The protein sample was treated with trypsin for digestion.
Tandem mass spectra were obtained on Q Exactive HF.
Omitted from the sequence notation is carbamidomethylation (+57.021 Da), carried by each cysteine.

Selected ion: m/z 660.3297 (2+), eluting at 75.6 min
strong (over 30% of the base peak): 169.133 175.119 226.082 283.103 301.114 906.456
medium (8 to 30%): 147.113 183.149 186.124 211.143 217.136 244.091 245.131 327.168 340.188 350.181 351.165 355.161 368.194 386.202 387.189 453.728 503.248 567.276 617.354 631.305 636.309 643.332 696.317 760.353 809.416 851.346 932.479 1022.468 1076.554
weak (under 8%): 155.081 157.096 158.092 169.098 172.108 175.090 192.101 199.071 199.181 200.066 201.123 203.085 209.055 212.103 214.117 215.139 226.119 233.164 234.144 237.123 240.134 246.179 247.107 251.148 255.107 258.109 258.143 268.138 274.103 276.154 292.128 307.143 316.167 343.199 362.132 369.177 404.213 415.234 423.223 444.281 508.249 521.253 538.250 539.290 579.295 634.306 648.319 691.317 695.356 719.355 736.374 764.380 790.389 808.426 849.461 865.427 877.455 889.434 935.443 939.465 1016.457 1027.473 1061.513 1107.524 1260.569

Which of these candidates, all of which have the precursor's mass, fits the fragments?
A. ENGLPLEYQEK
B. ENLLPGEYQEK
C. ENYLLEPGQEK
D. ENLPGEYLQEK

Select A (ENGLPLEYQEK).

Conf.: confident, 99%
Labelled peaks: 147.11: y1, 226.08: b2-H2O, 244.09: b2, 258.14: y2-H2O, 276.15: y2, 283.10: b3-H2O, 301.11: b3, 340.19: PLE internal, 386.20: y3-H2O, 387.19: y3-NH3, 404.21: y3, 453.73: y7++, 503.25: PLEY internal, 567.28: y4, 631.31: PLEYQ internal, 696.32: y5, 760.35: PLEYQE internal, 889.43: y7-NH3, 906.46: y7, 1027.47: b9-NH3, 1076.55: y9